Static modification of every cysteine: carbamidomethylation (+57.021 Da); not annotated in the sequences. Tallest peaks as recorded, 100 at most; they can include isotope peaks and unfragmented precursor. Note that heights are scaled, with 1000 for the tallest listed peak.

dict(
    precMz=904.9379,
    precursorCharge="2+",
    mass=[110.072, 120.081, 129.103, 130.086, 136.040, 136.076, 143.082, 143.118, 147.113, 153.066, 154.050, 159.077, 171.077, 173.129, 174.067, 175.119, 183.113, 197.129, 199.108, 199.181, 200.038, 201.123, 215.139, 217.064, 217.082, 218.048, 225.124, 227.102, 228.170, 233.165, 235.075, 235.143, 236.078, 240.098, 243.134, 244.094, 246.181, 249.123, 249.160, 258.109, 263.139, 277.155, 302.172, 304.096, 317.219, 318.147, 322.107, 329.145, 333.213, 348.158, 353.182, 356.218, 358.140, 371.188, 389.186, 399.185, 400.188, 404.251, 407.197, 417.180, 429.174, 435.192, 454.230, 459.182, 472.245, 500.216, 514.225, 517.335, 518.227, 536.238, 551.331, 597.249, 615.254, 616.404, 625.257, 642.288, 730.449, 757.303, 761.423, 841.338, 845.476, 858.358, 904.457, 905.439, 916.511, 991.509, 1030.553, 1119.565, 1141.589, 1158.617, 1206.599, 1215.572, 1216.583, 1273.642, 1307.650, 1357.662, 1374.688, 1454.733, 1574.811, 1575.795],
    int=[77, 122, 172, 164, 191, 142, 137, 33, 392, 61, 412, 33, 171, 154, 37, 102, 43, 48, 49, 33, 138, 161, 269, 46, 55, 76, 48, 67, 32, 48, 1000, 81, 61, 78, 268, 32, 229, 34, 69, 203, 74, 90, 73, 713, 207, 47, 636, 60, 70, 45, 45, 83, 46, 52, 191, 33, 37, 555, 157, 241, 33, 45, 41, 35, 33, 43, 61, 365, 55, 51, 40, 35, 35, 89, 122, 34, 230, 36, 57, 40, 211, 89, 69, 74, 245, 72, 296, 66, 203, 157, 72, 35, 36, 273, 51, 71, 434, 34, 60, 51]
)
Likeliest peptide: SM[+15.9949]SLTDQNADNVLSAVK
Est. probability: 0.99
Mods: oxidation on M2
Chemical formula: C73H125N21O30S
Monoisotopic mass: 1807.8622 Da
Precursor mass error: -0.5 ppm
Explained intensity: 67%
Bonds covered: 15 of 16
Protein match: NADH dehydrogenase [ubiquinone] 1 alpha subcomplex subunit 2 (LOC118262608, A0A2H1VES1)
Position in protein: 69-85
Observed mass: 1807.861 Da
Order not fixed by the main ion series: S1-M2
Peaks accounted for: y1-H2O 129.103; y1-NH3 130.086; y1 147.113; internal SA 159.077; b2-CH4SO 171.077; internal SL-CO 173.129; internal SL-H2O 183.113; internal LT-H2O 197.129; internal SL 201.123; internal LT 215.139; b2-H2O 217.064; internal TD 217.082; y2-H2O 228.170; b2 235.075; b2 isotope 236.078; internal DQ 244.094; y2 246.181; b3-CH4SO 258.109; internal SLT 302.172; b3-H2O 304.096; y3 317.219; b3 322.107; internal DNV 329.145; internal M[+15.9949]SL 348.158; y4 404.251; a4 407.197; b4-H2O 417.180; internal DQNA 429.174; b4 435.192; internal TDQN 459.182; y5 517.335; b5-H2O 518.227; b5 536.238; y6 616.404; y7 730.449; y8 845.476; y9 916.511; y10 1030.553; y11-NH3 1141.589; y11 1158.617; y12 1273.642; y13-NH3 1357.662; y13 1374.688; y15 1574.811

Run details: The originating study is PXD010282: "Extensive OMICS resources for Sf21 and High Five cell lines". Species listed for the study: Spodoptera frugiperda and Trichoplusia ni. Sample conditions: strain: Sf21; material: cells; extract: tryptic peptides, high pH reversed-phase prefractionated; method: MaxQuant Andromeda peak list, HCD FTMS. Digest: trypsin. Fragment peaks have been charge-reduced to 1+ wherever their charge could be determined.